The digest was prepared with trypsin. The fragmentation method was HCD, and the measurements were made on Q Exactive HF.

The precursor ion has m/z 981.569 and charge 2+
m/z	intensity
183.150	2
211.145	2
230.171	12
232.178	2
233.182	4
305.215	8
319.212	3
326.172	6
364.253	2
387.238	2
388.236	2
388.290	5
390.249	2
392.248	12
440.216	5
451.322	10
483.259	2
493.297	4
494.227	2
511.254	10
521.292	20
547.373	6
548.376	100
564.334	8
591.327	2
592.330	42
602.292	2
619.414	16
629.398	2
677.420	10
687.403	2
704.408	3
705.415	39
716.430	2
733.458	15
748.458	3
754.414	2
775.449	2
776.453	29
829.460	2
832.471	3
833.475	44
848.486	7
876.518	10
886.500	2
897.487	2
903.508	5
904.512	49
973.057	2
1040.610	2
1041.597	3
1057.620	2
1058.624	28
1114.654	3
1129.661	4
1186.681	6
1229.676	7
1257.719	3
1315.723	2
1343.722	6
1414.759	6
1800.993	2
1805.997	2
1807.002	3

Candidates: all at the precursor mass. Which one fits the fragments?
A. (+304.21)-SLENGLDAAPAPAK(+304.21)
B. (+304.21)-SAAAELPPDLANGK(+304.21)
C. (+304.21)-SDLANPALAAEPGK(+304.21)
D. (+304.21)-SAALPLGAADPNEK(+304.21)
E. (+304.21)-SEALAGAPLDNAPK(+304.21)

E fits best. Per candidate, the matched b and y ions number 4 for A, 3 for B, 3 for C, 3 for D and 20 for E.

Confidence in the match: confident, 99%
Labelled peaks: y2 at 548.38 | b7 at 904.51 | b6 at 833.48 | b3 at 592.33 | b4 at 705.42 | b5 at 776.45 | y7 at 1058.62 | b2 at 521.29 | y3 at 619.41 | y4 at 733.46 | b1 at 392.25 | y1 at 451.32 | a4 at 677.42 | int(PLDNA) at 511.25 | a7 at 876.52 | a3 at 564.33 | cleaved tag at 305.22 | b10 at 1229.68 | y5 at 848.49 | y9 at 1186.68 | int(PLD) at 326.17 | b11 at 1343.72 | b12 at 1414.76 | int(PLDN) at 440.22 | y8 at 1129.66 | a2 at 493.30 | y7-NH3 at 1041.60 | y10 at 1257.72 | b9 at 1114.65 | a5 at 748.46 | int(PL-CO) at 183.15 | b7-H2O at 886.50 | y7-H2O at 1040.61 | y4-NH3 at 716.43 | int(PL) at 211.15 | precursor-NH3++ at 973.06 | a1 at 364.25 | b4-H2O at 687.40 | a11 at 1315.72